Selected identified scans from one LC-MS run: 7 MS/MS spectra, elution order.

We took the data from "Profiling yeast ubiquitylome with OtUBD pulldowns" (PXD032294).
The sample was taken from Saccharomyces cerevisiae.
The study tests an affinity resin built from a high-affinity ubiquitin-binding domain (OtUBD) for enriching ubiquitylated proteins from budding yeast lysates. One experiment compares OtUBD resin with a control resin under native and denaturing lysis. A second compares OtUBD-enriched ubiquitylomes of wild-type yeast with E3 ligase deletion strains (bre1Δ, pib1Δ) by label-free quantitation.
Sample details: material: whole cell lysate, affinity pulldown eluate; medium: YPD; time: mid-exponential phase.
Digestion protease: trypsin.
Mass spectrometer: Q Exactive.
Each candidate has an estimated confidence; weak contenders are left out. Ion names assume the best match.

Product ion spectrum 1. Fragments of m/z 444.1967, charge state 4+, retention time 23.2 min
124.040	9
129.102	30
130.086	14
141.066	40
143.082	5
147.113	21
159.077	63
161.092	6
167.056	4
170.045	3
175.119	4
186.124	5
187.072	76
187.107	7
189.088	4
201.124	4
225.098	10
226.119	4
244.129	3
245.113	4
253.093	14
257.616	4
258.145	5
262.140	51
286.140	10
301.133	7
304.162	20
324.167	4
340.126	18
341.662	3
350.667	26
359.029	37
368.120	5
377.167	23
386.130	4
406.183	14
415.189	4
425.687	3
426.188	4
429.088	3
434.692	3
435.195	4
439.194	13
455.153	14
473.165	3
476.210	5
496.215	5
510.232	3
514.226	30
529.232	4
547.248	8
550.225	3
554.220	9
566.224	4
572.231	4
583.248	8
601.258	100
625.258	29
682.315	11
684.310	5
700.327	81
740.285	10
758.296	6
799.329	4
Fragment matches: 175.12 y1 +R; 304.16 y2 +E; 476.21 y4 +GD; 547.25 y5 +A; 684.31 y6 +H; 799.33 y7 +D; 529.23 y15^3; 189.09 b2 +ST; 161.09 a2
Likeliest peptide: STSGKEDGNVDHAGDER
Estimated confidence: 90%
Other possibilities: none found
Calculated mass: 1772.7561 Da
Neutral mass: 1772.758 Da
Stretches of unproven order: S1-T2, S3-V10, G14-D15

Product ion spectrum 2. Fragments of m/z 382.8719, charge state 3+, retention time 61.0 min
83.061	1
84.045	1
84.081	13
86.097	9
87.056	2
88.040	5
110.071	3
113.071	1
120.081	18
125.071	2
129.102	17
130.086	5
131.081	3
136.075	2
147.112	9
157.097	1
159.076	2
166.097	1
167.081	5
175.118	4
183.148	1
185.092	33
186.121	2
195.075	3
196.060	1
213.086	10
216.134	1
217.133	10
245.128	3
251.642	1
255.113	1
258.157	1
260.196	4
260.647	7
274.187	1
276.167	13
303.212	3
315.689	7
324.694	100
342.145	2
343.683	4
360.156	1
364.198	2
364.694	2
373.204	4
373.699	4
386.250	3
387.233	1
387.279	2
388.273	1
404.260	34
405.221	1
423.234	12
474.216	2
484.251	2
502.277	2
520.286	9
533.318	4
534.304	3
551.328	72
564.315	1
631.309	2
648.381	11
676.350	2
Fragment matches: 147.11 y1 +K; 260.20 y2 +L; 676.35 y6; 159.08 b2 +AS; 129.10 y1-H2O; 130.09 y1-NH3; 131.08 a2; 84.08 imm K-NH3; 86.10 imm L/I
Likeliest peptide: ASPSKGPIC[+45.9877]LK
Estimated confidence: 90%
Other possibilities: none found
Calculated mass: 1145.5937 Da
Neutral mass: 1145.594 Da
Stretches of unproven order: A1-S2, P3-K5, G6-C9

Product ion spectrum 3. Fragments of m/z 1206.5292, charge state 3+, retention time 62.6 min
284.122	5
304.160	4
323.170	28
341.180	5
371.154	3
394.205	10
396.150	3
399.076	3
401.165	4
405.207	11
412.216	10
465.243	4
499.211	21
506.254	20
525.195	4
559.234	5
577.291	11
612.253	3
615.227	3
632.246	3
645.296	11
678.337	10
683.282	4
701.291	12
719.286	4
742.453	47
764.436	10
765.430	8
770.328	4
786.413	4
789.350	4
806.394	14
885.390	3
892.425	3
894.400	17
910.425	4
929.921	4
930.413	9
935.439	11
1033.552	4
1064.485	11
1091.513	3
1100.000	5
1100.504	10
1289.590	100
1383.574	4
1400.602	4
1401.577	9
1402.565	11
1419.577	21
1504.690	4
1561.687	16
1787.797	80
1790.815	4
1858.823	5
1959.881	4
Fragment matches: 304.16 y2 +ER; 405.21 y3 +T; 506.25 y4 +T; 577.29 y5 +A; 678.34 y6 +T; 806.39 y7 +Q; 935.44 y8 +E; 1064.49 y9 +E; 1289.59 y11 +PQ; 645.30 y11^2; 1504.69 y13 +SQ; 1561.69 y14 +G; 1787.80 y16 +PE; 894.40 y16^2; 1858.82 y17 +A; 929.92 y17^2; 1959.88 y18 +T; 1100.00 y21^2 +PAA; 632.25 b6; 719.29 b7 +S; 1419.58 b15; 885.39 y16-H2O^2; 615.23 b6-NH3; 1401.58 b15-H2O; 1402.57 b15-NH3; 284.12 internal PEG; 341.18 internal PAAT; 371.15 internal PEGS; 401.17 internal PSTD; 412.22 internal PAATA; 499.21 internal PEGSQ; 559.23 internal PSTDAS; 1100.50 y21^2 iso1
Likeliest peptide: ENSTEASPSTDASAAPAATAPEGSQPQEEQTATTER
Estimated confidence: 90%
Other possibilities: none found
Calculated mass: 3616.5885 Da
Neutral mass: 3616.566 Da
Stretches of unproven order: E1-A6, P8-A15, P16-A18, P21-E22, S24-Q25, P26-Q27, E35-R36

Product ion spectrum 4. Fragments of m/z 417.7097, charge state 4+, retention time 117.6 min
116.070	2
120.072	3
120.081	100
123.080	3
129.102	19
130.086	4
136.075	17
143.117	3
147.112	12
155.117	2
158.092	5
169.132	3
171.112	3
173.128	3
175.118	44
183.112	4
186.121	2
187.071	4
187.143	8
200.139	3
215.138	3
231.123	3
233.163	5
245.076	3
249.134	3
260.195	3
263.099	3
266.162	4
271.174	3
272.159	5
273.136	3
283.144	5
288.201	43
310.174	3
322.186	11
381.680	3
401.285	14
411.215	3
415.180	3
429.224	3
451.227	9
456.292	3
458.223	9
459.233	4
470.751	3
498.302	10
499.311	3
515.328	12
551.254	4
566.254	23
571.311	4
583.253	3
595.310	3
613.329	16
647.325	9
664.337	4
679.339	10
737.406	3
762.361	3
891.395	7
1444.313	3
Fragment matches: 175.12 y1 +R; 288.20 y2 +I; 401.29 y3 +L; 515.33 y4 +N; 266.16 b2 +KH; 429.22 b3 +Y; 647.33 b5 +FA; 381.68 b6^2 +D; 891.40 b7 +E; 158.09 y1-NH3; 271.17 y2-NH3; 498.30 y4-NH3; 613.33 y5-NH3; 249.13 b2-NH3; 411.22 b3-H2O; 187.07 internal AD; 245.08 internal DE; 263.10 internal FD; 120.08 imm F; 136.08 imm Y
Likeliest peptide: KHYFADEFDNLIR
Estimated confidence: 99%
Other possibilities: none found
Calculated mass: 1666.8104 Da
Neutral mass: 1666.810 Da
Stretches of unproven order: K1-H2, F4-A5, F8-D9

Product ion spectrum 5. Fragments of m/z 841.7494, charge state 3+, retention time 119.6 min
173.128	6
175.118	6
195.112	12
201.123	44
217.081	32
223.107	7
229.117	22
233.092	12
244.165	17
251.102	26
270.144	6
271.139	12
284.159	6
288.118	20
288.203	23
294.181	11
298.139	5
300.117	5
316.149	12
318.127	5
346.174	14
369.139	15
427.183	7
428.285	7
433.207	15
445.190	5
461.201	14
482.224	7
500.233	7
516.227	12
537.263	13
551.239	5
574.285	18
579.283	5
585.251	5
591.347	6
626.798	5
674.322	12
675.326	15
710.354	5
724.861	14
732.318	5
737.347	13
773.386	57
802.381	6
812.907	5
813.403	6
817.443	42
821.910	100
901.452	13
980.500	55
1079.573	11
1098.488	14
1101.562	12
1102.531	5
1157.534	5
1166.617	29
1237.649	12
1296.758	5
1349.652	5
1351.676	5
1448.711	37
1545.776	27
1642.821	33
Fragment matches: 294.18 y2 +FK; 537.26 y4 +NE; 674.32 y5 +H; 802.38 y6 +Q; 901.45 y7 +V; 1101.56 y9 +SI; 1351.68 y11 +SY; 1448.71 y12 +P; 724.86 y12^2; 1545.78 y13 +P; 773.39 y13^2; 1642.82 y14 +P; 821.91 y14^2; 251.10 b2 +YS; 812.91 y14-H2O^2; 813.40 y14-NH3^2; 233.09 b2-H2O; 346.17 b3-H2O; 433.21 b4-H2O; 223.11 a2; 173.13 internal SI-CO; 195.11 internal PP; 201.12 internal SI; 217.08 internal SE; 300.12 internal SET-H2O; 318.13 internal SET
Likeliest peptide: YSISETSIPPPSYSIVQHNEFK
Estimated confidence: 99%
Other possibilities: none found
Calculated mass: 2522.2329 Da
Neutral mass: 2522.226 Da
Stretches of unproven order: Y1-S2, I3-I8, S12-Y13, S14-I15, N19-E20, F21-K22

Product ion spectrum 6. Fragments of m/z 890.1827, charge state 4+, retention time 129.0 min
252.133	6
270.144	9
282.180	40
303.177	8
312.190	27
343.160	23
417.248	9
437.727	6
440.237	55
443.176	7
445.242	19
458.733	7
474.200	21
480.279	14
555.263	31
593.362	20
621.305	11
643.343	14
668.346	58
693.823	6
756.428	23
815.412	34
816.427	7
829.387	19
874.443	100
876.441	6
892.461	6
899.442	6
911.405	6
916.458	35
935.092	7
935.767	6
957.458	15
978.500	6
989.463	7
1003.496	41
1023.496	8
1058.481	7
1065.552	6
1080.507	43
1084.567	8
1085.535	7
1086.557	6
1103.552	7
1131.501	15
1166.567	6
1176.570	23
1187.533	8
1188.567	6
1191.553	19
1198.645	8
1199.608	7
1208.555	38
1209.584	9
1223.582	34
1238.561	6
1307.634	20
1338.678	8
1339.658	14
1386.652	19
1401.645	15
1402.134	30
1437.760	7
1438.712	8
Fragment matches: 303.18 y2 +QR; 440.24 y3 +H; 555.26 y4 +D; 668.35 y5 +I; 815.41 y6 +F; 916.46 y7 +T; 458.73 y7^2; 1003.50 y8 +S; 1166.57 y9 +Y; 1223.58 y10 +G; 1386.65 y11 +Y; 693.82 y11^2; 1401.65 y24^2; 312.19 b3 +IPT; 480.28 b5 +PA; 593.36 b6 +I; 756.43 b7 +Y; 899.44 y7-NH3; 1065.55 b10-H2O; 252.13 internal TPA-H2O; 270.14 internal TPA; 282.18 internal PAI; 443.18 internal PTED; 445.24 internal PAIY; 643.34 internal PTPAIY; 1402.13 y24^2 iso1
Likeliest peptide: IPTPAIYPTEDTEGNKLTTEYGYSTFIDHQR
Estimated confidence: 90%
Other possibilities: none found
Calculated mass: 3556.6998 Da
Neutral mass: 3556.702 Da
Stretches of unproven order: I1-T3, P4-A5, P8-E20, Q30-R31

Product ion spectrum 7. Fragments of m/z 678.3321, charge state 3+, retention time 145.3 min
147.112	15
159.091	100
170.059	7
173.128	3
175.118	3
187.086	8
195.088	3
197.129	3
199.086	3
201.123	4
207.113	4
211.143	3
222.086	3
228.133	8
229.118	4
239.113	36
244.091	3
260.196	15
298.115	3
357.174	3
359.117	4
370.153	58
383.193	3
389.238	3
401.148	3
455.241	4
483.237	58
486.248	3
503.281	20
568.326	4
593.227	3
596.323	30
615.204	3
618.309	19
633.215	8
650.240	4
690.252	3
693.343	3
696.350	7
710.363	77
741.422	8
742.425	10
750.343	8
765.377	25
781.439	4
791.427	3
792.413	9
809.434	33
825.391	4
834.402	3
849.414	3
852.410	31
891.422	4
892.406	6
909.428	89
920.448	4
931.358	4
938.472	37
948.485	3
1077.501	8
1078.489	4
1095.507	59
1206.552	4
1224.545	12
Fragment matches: 147.11 y1 +K; 260.20 y2 +L; 389.24 y3 +E; 503.28 y4 +N; 618.31 y5 +D; 765.38 y6 +F; 383.19 y6^2; 852.41 y7 +S; 909.43 y8 +G; 1095.51 y9 +W; 1224.55 y10 +E; 239.11 b2 +TH; 370.15 b3 +M; 483.24 b4 +I; 596.32 b5 +I; 710.36 b6 +N; 809.43 b7 +V; 938.47 b8 +E; 834.40 y7-H2O; 891.42 y8-H2O; 892.41 y8-NH3; 1077.50 y9-H2O; 1078.49 y9-NH3; 693.34 b6-NH3; 791.43 b7-H2O; 455.24 a4; 568.33 a5; 781.44 a7; 201.12 internal VE-CO; 228.13 internal IN; 229.12 internal VE; 244.09 internal NE; 357.17 internal NEL; 359.12 internal DNE; 159.09 imm W
Likeliest peptide: THMIINVEWGSFDNELK
Estimated confidence: 99%
Other possibilities: none found
Calculated mass: 2031.9724 Da
Neutral mass: 2031.974 Da
Stretches of unproven order: T1-H2